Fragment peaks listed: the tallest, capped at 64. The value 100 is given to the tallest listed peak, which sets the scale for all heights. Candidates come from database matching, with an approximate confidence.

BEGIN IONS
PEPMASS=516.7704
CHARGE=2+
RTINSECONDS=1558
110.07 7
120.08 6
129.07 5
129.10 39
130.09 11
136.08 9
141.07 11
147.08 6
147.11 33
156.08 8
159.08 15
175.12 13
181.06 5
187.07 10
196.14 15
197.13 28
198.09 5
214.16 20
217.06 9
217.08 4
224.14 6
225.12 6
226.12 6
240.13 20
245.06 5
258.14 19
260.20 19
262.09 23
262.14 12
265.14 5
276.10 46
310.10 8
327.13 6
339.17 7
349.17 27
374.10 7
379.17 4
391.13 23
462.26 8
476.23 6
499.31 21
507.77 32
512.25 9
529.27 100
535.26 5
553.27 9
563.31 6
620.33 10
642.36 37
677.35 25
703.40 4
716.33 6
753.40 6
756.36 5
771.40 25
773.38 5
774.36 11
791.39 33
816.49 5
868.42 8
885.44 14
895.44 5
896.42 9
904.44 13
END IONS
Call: QLNGGTISDK
ID confidence: 99%
Modifications: none; Calculated mass: 1031.5247 Da; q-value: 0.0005; Protein match: Large ribosomal subunit protein uL3 (rpl3, Q6Q418); Observed mass: 1031.526 Da; Specificity: one end was not made by the enzyme; Order not shown by the fragments: Q1-L2
Peak labels:
129.10 → y1-H2O
130.09 → y1-NH3
147.11 → y1
214.16 → a2
224.14 → b2-H2O
225.12 → b2-NH3
262.14 → y2
339.17 → b3-NH3
349.17 → y3
462.26 → y4
507.77 → prec-H2O++
563.31 → y5
620.33 → y6
677.35 → y7
753.40 → b8-H2O
771.40 → b8
773.38 → y8-H2O
774.36 → y8-NH3
791.39 → y8
868.42 → b9-H2O

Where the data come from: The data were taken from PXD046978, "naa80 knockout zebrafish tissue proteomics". The origin of the sample is Danio rerio. Zebrafish carrying CRISPR knockout alleles of naa80, the actin N-terminal acetyltransferase, were used to test whether Naa80 acetylates actins in vivo. Skeletal muscle, heart and gut from wild-type, heterozygous and homozygous (two allele) adult fish were analysed by shotgun proteomics to read actin N-terminal acetylation status. Sample conditions: material: gut; genotype: wild type. The peptides result from digestion with trypsin. The mass spectrometer used was Orbitrap Exploris 480, with HCD as the fragmentation method.